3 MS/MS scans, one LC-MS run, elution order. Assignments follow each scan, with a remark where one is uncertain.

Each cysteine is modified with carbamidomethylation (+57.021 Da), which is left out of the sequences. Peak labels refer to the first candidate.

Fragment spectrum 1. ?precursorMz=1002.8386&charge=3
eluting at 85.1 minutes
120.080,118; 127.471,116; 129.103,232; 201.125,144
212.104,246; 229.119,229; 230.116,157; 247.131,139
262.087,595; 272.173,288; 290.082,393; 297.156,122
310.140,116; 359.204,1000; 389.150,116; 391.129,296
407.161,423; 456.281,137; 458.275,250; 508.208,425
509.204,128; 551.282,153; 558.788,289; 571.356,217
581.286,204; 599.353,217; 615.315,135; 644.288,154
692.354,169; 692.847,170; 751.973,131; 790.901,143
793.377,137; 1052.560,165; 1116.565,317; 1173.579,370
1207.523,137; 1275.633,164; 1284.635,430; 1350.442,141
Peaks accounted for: 272.17 is y2+, 359.20 is y3+, 458.28 is y4+, 571.36 is y5+, 1116.57 is y10+, 558.79 is y10++, 1173.58 is y11+, 230.12 is b2+, 212.10 is b2-H2O+, 310.14 is b3-NH3+, 599.35 is int(PPPPPI)
Sequences that fit:
* QTPPPPPISTGQEAGTATTGPSDM[Oxidation]VIVSPR with an M+1 precursor - tentative
Neutral mass: 3005.494 Da (M+1 peak)

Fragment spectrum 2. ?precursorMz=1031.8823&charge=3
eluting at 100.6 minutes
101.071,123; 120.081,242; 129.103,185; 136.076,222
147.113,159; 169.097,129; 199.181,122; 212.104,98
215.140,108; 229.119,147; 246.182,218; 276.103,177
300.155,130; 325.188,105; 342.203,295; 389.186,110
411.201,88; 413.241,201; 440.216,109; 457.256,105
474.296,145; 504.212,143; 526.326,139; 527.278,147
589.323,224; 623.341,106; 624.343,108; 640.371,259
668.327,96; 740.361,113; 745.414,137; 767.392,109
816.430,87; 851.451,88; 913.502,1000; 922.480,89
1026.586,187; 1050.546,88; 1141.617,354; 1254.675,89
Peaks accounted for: 147.11 is y1+, 246.18 is y2+, 474.30 is y4+, 589.32 is y5+, 745.41 is y7+, 816.43 is y8+, 913.50 is y9+, 457.26 is y9++, 1026.59 is y10+, 1141.62 is y11+, 1254.68 is y12+, 342.20 is b3+, 526.33 is b5+, 640.37 is b6+, 851.45 is b8+, 1050.55 is b10+, 129.10 is y1-H2O+, 623.34 is b6-NH3+, 199.18 is a2+, 169.10 is int(PA), 212.10 is int(NP), 215.14 is int(TI), 229.12 is int(ID), 276.10 is int(M[Oxidation]Q), 300.16 is int(DLA), 325.19 is int(PAGV), 389.19 is int(LM[Oxidation]Q), 411.20 is int(PNAQ), 413.24 is int(IDLA), 440.22 is int(PAGVD), 504.21 is int(M[Oxidation]QLD), 101.07 is imm. Q, 624.34 is b6-NH3+ iso1
Sequences that fit:
* LIDLANPNAQTIDALM[Oxidation]QLDLPAGVDVEVK with an M+1 precursor - confident
PTMs: oxidation on M16
Theoretical neutral mass: 3091.6111 Da
Bonds covered: 15 of 28
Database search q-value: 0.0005
Neutral mass: 3092.625 Da (M+1 peak)

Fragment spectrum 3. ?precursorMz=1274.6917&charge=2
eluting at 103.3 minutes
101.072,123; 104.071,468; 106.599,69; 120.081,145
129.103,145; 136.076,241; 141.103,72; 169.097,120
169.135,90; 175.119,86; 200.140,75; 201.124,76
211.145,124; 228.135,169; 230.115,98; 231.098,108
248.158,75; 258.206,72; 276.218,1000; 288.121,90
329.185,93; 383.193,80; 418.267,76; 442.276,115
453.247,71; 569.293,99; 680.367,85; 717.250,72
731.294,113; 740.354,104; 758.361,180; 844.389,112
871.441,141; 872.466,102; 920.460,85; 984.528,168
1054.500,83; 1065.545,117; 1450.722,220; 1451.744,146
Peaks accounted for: 418.27 is y4+, 680.37 is y6+, 1065.55 is y10+, 230.12 is b3+, 329.19 is b4+, 758.36 is b9+, 871.44 is b10+, 984.53 is b11+, 129.10 is y1-H2O+, 740.35 is b9-H2O+, 288.12 is int(SEA), 101.07 is imm. Q, 120.08 is imm. F
Sequences that fit:
* SAAVSEAAALLLGTQVSAQVFDSAIK with an M+1 precursor - fairly confident
PTMs: none
Theoretical neutral mass: 2546.3592 Da
Bonds covered: 8 of 25
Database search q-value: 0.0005
Neutral mass: 2547.369 Da (M+1 peak)

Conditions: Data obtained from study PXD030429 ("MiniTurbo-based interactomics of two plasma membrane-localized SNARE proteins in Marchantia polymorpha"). The sample was taken from Marchantia polymorpha. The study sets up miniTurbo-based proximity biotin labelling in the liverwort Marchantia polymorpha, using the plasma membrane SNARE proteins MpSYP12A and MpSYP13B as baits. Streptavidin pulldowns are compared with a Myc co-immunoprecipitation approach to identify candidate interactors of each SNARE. Streptavidin or Myc-Trap pulldown, on-bead trypsin digestion, stage-tip desalting; nanoLC C18 (EASY-nLC) coupled to Q Exactive (Plus), DDA Top10/Top15 HCD. Proteolytic enzyme: trypsin. Which instrument and fragmentation? Q Exactive and HCD.